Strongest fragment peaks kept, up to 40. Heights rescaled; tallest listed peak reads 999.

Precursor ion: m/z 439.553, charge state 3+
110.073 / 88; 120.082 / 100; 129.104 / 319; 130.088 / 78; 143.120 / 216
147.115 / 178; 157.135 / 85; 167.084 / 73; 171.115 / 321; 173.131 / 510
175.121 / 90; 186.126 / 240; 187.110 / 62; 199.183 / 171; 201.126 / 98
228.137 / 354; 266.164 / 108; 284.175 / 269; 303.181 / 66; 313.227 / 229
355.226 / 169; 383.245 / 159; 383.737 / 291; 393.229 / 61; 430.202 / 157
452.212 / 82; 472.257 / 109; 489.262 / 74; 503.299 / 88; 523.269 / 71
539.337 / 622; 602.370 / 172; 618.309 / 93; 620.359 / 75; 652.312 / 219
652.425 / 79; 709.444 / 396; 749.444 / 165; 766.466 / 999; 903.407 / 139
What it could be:
1. SLNVGSMAHSEGK | 90%
Molecular formula: C53H89N17O20S | Theoretical neutral mass: 1315.6190 Da | Share of listed intensity explained: 20% | Order not fixed by the main ion series: S1-L2, N3-V4, G5-G12
Ions assigned: 147.115 -> y1, 903.407 -> y9, 452.212 -> y9^2+, 201.126 -> b2, 129.104 -> y1-18, 130.088 -> y1-17, 187.110 -> y2-17, 173.131 -> a2, 110.073 -> immonium H

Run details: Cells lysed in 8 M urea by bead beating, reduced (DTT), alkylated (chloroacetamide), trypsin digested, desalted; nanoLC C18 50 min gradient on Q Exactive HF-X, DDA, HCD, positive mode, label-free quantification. Conditions of this sample: material: bacterial cells; medium: meat simulation medium; time: exponential growth phase. The protease here was trypsin. MS/MS on Q Exactive HF-X, fragmentation by HCD.